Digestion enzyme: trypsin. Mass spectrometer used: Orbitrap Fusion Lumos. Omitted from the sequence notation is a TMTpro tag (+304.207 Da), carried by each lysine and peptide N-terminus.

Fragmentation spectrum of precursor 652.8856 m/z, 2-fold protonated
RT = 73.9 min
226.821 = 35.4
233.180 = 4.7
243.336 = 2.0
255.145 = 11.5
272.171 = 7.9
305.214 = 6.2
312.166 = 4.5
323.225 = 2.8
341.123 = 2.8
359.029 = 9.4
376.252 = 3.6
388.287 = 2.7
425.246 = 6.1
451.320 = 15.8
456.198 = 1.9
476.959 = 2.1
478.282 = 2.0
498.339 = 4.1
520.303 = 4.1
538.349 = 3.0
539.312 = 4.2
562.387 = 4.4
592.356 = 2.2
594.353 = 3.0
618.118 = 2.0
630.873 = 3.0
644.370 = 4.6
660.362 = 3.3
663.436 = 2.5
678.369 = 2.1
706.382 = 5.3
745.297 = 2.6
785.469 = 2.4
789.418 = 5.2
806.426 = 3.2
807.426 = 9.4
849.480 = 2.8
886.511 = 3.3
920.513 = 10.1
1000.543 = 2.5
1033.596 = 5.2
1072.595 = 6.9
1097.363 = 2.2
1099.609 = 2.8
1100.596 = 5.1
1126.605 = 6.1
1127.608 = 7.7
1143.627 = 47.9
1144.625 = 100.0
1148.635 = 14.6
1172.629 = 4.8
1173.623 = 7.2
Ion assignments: y2 +PR = 272.17; y4 +LL = 498.34; y6 +WT = 785.47; y7 +T = 886.51; b2 +NT = 520.30; b3 +W = 706.38; b4 +T = 807.43; b5 +L = 920.51; b6 +L = 1033.60; y2-NH3 = 255.15; b4-H2O = 789.42; parent-NH3 2+ = 644.37; tag ion = 305.21
Best hit: NTWTLLPR 99%
PTMs: only the fixed ones
Elemental formula: C54[13C]7H98N14[15N]2O15
Calculated monoisotopic mass: 1303.7573 Da
Intensity explained: 19%
Cleavages seen: 6 of 7
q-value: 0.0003
Precursor neutral mass: 1303.757 Da